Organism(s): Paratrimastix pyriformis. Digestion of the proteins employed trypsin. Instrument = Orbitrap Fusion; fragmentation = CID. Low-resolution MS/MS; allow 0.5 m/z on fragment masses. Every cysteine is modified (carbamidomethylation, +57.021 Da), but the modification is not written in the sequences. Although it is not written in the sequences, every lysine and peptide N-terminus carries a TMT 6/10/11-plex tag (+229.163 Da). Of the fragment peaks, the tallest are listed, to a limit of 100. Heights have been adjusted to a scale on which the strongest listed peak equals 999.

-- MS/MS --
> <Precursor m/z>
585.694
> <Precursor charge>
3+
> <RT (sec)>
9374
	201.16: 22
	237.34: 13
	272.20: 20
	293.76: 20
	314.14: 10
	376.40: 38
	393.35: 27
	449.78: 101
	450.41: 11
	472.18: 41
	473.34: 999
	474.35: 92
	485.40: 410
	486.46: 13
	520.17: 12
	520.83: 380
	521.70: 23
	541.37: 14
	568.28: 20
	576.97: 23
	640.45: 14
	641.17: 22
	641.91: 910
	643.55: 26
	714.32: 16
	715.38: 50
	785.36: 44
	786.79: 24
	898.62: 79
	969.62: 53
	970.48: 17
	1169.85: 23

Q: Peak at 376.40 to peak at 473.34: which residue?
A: With a residue mass of 97.05, proline (P) matches the gap of 96.94.

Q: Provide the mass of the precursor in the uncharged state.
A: First m/z − 1.00728, then × 3: 1754.060 Da.

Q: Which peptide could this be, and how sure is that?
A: ELLEALAAELPK [99%]

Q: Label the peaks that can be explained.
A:
ion	m/z
y1	376.40
b6(2+)	449.78
b2	472.18
y2	473.34
y2 iso1	474.35
b7(2+)	485.40
b8(2+)	520.83
b10(2+)	641.91
y4	715.38
b5	785.36
b6	898.62
b7	969.62
b9	1169.85

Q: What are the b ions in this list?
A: b2, b5, b6, b7, b8, b9 and b10.

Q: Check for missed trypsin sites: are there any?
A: It has none.

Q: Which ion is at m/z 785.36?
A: The peak at m/z 785.36 is the ion b5, which here means the first 5 residues (ELLEA), charge 1+.

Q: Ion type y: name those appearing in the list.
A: y1, y2 and y4.